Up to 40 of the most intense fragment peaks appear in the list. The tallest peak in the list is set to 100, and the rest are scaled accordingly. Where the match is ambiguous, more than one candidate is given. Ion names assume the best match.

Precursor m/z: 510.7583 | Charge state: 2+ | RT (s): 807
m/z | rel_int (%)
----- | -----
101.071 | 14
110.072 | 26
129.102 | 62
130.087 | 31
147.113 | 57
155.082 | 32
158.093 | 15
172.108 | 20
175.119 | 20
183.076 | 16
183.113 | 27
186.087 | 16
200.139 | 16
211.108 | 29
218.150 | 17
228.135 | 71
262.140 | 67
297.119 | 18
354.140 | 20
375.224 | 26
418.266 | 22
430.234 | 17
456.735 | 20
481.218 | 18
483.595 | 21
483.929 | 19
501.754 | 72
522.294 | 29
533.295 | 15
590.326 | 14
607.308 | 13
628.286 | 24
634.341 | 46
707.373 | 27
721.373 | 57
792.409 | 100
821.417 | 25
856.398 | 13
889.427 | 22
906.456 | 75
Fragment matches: 147.113 y1+, 262.140 y2+, 375.224 y3+, 522.294 y4+, 707.373 y6+, 821.417 y7+, 129.102 y1-H2O+, 130.087 y1-NH3+, 183.076 b2-NH3+, 297.119 b3-NH3+, 354.140 b4-NH3+, 481.218 b5-H2O+, 628.286 b6-H2O+, 856.398 b8-H2O+, 101.071 a1+, 172.108 a2+, 501.754 precursor-H2O++
Likeliest peptide: QANGQFIDK
P(correct): 99%
Not ruled out: -
Formula: C44H69N13O15; Theoretical neutral mass: 1019.5036 Da; Explained intensity: 43%; Backbone bonds with an ion: 6 of 8; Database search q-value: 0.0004; Organism: Homo sapiens; Stretches of unproven order: Q1-A2, G4-Q5
Further peaks fit a co-eluting peptide: INASTDSLAK, charge 2, m/z 510.27; its peaks: 218.150 y2+, 228.135 b2+, 418.266 y4+, 533.295 y5+, 634.341 y6+, 721.373 y7+, 792.409 y8+, 906.456 y9+

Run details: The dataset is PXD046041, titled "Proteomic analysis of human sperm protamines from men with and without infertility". Species: Homo sapiens. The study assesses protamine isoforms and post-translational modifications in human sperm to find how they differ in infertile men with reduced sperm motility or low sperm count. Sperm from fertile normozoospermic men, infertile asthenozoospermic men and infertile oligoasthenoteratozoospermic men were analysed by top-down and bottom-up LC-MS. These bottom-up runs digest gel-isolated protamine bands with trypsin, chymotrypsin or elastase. Sample conditions: material: sperm; extract: acid-extracted protamines, gel bands of protamine 1 and 2. The protease used was trypsin. Spectra from Orbitrap Fusion Lumos.